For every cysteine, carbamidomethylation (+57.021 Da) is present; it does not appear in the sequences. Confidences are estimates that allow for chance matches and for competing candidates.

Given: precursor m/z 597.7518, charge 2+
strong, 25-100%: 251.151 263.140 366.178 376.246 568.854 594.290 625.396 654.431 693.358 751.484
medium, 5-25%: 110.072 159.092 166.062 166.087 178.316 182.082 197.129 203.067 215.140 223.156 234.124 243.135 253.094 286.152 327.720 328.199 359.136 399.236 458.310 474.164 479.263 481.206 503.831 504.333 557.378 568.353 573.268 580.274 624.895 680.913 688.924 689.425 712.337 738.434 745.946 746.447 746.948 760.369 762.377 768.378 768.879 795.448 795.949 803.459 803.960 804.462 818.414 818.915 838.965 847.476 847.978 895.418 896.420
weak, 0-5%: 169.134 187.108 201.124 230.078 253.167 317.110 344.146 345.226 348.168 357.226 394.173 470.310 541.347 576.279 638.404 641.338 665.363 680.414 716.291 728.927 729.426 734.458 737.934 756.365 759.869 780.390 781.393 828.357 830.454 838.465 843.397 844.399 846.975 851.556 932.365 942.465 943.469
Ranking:
* LEDGWDSEPF (0.35)
Observed mass: 1193.489 Da
Interpreted peaks:
mz,ion
159.092,immonium W
166.087,y1
215.140,a2
243.135,b2
263.140,y2
716.291,b6
932.365,b8

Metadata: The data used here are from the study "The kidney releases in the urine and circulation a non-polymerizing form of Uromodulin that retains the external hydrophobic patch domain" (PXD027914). Taxon: Homo sapiens. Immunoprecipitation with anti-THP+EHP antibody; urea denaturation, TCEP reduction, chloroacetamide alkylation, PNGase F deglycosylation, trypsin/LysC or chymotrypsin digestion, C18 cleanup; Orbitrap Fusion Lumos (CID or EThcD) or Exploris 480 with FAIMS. Sample conditions: method: Orbitrap Fusion Lumos, chymotrypsin digest, EThcD. Peptides were generated by digestion with chymotrypsin. Tandem mass spectra were obtained by HCD.